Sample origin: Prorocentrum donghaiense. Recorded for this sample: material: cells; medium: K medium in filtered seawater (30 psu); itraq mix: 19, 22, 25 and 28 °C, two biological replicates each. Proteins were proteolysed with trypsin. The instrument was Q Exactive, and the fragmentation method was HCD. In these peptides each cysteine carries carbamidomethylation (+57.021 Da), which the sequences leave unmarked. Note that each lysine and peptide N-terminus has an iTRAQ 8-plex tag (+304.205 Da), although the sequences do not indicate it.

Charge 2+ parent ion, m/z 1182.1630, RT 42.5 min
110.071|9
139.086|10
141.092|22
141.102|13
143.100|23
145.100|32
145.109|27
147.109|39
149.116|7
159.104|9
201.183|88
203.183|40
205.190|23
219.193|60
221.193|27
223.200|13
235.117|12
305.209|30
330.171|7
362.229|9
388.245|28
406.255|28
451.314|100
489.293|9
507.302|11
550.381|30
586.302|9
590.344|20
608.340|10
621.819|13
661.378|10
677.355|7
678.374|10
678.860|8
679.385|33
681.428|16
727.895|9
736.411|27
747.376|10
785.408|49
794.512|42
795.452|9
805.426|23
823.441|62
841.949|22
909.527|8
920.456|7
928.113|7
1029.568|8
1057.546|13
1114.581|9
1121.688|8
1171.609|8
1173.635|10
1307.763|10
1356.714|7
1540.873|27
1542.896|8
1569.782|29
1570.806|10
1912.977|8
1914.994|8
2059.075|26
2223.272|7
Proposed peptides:
  TTTAGSPHGGALVDLMVK 99%
Chemical formula: C89[13C]14H175N27[15N]2O31S | Matched intensity: 54% | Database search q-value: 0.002 | Neutral mass: 2362.311 Da
Ions assigned: Imm-H 110.071; internal PH 235.117; intact tag 305.209; b1+ 406.255; y1+ 451.314; b2-H2O+ 489.293; b2+ 507.302; y2+ 550.381; b10++ 586.302; b3-H2O+ 590.344; b11++ 621.819; b4-H2O+ 661.378; b12++ 678.374; b4+ 679.385; y3+ 681.428; b13++ 727.895; b5+ 736.411; b14++ 785.408; y4+ 794.512; a6+ 795.452; b6-H2O+ 805.426; b6+ 823.441; b15++ 841.949; y5+ 909.527; b8+ 1057.546; b9+ 1114.581; y7+ 1121.688; b10+ 1171.609; prec-NH3++ 1173.635; y12+ 1540.873; b14+ 1569.782; b17+ 1912.977